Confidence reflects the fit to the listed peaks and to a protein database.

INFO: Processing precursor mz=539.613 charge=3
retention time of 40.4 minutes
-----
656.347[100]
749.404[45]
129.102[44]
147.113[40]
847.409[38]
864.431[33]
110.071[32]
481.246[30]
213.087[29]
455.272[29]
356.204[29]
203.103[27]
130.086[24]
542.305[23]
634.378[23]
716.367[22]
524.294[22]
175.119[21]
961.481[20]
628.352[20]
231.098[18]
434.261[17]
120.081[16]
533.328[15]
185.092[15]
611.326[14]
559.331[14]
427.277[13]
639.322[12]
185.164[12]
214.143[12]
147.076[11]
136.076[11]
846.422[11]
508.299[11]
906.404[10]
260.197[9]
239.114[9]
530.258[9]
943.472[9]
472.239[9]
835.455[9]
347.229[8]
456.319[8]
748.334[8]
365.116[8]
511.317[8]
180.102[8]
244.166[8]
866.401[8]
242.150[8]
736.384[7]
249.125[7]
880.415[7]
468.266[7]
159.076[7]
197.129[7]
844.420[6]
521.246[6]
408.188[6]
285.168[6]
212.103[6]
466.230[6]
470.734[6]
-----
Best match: RQAVSNPDN(+0.98)TVSSIK
P(correct): 99%
Modified residues: deamidation on N9
Molecular formula: C66H113N21O26
Backbone bonds with an ion: 13 of 14
Taxon: Dehalobacter restrictus
Measured neutral mass: 1615.817 Da
Stretches of unproven order: R1-Q2
Assignments:
656.35  b6
749.40  y7
129.10  y1-H2O
147.11  y1
847.41  y8-NH3
864.43  y8
481.25  y9++
213.09  int(PD)
455.27  b4
356.20  b3
130.09  y1-NH3
542.31  b5
634.38  y6
524.29  b5-H2O
961.48  y9
628.35  a6
434.26  y4
533.33  y5
185.09  int(PD-CO)
427.28  a4
639.32  b6-NH3
846.42  y8-H2O
260.20  y2
943.47  y9-H2O
472.24  y9-H2O++
347.23  y3
285.17  b2
212.10  int(NP)

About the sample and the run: Sample: Dehalobacter restrictus. Cleavage enzyme: trypsin. Spectra were acquired by HCD fragmentation; the instrument was Orbitrap Exploris 480.